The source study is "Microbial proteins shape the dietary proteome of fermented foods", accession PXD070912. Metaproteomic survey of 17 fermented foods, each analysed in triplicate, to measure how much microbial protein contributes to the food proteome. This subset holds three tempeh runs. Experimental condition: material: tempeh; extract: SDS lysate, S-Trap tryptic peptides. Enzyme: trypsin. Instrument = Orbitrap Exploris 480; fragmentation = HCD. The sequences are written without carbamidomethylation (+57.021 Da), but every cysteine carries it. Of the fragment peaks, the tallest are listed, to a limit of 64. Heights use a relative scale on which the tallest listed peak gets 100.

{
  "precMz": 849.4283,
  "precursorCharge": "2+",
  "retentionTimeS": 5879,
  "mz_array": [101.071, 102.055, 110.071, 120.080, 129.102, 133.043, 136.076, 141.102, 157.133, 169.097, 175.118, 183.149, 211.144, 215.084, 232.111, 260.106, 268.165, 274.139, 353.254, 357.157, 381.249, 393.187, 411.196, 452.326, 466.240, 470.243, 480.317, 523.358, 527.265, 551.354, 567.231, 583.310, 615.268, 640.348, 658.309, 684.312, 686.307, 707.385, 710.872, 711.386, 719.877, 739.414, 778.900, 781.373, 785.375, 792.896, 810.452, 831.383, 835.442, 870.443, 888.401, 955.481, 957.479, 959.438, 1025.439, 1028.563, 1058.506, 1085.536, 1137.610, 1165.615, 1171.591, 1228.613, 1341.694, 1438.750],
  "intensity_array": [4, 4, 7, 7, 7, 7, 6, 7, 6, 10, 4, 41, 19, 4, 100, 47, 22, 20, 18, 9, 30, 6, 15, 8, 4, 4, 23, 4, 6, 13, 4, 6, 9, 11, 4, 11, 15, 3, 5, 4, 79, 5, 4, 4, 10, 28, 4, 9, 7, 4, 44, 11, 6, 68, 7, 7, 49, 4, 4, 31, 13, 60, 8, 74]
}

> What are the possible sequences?
CVPIGLVAGFCIHPTG
Certainty: 99%

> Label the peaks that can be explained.
imm H at 110.071, imm F at 120.080, a1 at 133.043, PI-CO internal at 183.149, PI internal at 211.144, a2 at 232.111, b2 at 260.106, PIG internal at 268.165, y3 at 274.139, b3 at 357.157, PIGL internal at 381.249, y4-H2O at 393.187, y4 at 411.196, b4 at 470.243, PIGLV internal at 480.317, b5 at 527.265, PIGLVA internal at 551.354, b6 at 640.348, y6 at 684.312, y14-H2O++ at 710.872, y14++ at 719.877, b7 at 739.414, b8 at 810.452, y7 at 831.383, y8 at 888.401, y9 at 959.438, y10 at 1058.506, y11 at 1171.591, y12 at 1228.613, y13 at 1341.694, y14 at 1438.750

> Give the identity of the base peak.
m/z 232.111 = a2; the first 2 residues (CV), charge 1+, minus CO.

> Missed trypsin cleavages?
Zero missed sites.

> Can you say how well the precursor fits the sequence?
A theoretical m/z of 849.4287 puts the error at -0.5 ppm.